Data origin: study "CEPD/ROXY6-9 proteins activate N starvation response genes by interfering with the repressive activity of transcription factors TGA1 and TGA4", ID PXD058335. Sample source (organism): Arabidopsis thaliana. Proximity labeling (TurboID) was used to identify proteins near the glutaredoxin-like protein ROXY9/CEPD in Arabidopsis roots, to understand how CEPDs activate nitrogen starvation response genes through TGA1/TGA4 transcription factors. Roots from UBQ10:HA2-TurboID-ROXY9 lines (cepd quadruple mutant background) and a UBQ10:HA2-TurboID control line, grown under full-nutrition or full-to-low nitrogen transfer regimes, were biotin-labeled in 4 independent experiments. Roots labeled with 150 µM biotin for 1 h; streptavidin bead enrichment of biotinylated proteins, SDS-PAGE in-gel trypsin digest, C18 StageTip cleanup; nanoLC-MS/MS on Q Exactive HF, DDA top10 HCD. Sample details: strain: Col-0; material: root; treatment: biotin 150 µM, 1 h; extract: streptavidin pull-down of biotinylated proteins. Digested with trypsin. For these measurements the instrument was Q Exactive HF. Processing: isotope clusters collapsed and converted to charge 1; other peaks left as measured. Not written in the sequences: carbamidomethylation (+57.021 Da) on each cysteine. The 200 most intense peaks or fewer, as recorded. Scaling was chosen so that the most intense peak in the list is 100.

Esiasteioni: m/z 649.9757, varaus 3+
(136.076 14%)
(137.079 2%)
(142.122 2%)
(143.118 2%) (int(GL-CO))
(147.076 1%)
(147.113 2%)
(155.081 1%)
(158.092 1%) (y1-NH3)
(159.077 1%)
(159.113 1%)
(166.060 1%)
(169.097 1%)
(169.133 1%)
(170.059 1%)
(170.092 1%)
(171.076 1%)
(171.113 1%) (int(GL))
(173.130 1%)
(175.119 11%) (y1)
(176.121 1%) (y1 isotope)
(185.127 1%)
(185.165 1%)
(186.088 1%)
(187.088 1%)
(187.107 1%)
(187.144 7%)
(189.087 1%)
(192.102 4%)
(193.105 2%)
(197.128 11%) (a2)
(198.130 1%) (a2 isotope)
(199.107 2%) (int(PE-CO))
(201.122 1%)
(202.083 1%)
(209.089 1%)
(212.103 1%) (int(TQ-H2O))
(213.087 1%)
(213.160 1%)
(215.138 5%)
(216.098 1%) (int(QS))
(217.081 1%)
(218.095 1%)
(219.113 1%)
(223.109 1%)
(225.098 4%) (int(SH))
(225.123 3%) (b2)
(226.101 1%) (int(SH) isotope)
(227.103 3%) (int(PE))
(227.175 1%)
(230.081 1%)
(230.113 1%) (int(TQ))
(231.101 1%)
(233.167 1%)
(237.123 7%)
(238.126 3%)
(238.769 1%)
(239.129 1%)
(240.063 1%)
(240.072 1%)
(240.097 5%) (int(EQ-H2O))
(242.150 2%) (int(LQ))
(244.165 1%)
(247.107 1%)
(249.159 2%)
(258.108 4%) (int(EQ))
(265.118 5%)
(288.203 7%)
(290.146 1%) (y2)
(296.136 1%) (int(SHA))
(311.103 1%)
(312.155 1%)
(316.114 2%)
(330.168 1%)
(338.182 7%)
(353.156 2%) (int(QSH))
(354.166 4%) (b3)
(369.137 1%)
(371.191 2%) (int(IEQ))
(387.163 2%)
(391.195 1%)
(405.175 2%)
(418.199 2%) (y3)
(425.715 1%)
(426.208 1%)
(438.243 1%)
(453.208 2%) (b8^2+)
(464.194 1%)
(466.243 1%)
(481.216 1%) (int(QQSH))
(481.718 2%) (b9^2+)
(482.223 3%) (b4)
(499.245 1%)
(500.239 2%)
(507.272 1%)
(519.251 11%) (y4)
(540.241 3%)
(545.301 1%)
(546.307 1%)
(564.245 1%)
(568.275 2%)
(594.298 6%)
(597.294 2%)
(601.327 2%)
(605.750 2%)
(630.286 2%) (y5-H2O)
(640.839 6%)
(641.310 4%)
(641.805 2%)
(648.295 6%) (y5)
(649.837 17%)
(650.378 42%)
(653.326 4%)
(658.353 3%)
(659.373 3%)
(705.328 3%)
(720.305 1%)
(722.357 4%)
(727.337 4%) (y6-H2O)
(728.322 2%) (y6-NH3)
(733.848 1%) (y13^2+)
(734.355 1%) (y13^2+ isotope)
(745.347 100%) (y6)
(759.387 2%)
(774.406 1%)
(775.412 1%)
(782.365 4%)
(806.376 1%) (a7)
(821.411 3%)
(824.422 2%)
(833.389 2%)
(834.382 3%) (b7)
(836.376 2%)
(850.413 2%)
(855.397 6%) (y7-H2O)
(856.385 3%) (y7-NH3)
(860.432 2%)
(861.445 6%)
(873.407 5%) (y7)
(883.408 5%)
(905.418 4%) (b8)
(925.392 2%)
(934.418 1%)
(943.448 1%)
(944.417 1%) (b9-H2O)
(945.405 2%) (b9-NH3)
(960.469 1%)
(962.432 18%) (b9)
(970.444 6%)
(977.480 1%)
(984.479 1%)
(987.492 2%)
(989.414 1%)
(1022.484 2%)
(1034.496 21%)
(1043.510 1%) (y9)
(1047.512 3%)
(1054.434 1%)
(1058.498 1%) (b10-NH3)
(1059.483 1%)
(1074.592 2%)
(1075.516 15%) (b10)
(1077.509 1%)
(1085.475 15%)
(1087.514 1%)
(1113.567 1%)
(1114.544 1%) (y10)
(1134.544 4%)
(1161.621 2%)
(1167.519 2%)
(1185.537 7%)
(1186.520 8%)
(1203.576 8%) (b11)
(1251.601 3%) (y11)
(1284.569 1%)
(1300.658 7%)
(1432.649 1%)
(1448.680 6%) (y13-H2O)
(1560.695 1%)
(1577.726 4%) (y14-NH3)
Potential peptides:
1. [Gln->pyro-Glu]-QIEQQSHAGLQPETQDR [firm]
PTMs: cyclisation to pyroglutamate on the N-terminus | Elemental formula: C80H126N26O31 | Theoretical neutral mass: 1946.9082 Da | Precursor error: -1.5 ppm | Intensity explained: 45% | Cleavages seen: 14 of 16 | Measured neutral mass: 1946.905 Da | Residues whose order the peaks leave open: Q1-I2, Q5-S6